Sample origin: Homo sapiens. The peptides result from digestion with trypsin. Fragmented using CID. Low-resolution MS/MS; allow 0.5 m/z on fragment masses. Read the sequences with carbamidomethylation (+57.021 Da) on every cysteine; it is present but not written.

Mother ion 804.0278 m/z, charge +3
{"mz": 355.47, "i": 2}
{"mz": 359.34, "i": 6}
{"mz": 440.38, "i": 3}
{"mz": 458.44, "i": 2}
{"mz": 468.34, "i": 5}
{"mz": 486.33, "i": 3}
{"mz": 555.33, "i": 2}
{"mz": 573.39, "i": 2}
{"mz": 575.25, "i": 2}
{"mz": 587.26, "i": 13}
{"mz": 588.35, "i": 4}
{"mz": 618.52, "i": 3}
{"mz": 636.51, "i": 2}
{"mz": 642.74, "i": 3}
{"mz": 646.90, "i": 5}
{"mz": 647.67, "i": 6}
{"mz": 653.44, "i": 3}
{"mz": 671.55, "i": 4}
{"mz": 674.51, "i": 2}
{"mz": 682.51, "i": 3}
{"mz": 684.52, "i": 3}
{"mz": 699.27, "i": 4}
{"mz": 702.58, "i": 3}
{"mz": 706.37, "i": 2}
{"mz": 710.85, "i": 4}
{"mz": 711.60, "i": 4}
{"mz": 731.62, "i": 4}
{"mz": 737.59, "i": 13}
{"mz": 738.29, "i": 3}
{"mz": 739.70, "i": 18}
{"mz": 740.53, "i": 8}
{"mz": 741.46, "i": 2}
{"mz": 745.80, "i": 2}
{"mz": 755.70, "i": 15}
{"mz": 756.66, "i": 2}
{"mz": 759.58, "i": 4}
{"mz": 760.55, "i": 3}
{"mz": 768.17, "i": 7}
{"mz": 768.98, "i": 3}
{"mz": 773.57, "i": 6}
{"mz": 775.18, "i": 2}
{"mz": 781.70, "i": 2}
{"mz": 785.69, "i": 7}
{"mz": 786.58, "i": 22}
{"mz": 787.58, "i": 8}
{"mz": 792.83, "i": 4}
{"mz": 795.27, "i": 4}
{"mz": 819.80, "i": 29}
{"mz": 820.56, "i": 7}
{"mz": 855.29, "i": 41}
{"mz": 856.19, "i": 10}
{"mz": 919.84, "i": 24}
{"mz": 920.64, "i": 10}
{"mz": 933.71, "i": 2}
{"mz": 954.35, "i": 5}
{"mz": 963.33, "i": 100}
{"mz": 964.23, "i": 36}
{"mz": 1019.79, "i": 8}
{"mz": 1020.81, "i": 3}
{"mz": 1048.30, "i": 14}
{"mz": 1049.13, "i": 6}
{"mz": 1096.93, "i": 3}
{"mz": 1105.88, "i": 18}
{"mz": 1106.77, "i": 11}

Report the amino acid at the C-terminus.
R = arginine.

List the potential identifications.
SLDGLSEACGGAGSSGSAESGAGGGRR
Estimated probability: 0.99

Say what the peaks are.
  618.52 y(14)++
  646.90 y(15)++
  682.51 y(16)++
  710.85 y(17)++
  739.70 y(18)++
  819.80 y(19)++
  855.29 y(20)++
  963.33 y(22)++
  1019.79 y(23)++
  1048.30 y(24)++
  1105.88 y(25)++
  737.59 y(25)+++
  486.33 b(5)+
  919.84 y(21)++ or b(21)++

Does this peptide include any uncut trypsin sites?
The sequence shows 1: after R26.

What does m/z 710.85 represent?
The ion at m/z 710.85 is y(17)++, corresponding to the last 17 residues (GAGSSGSAESGAGGGRR), charge 2+.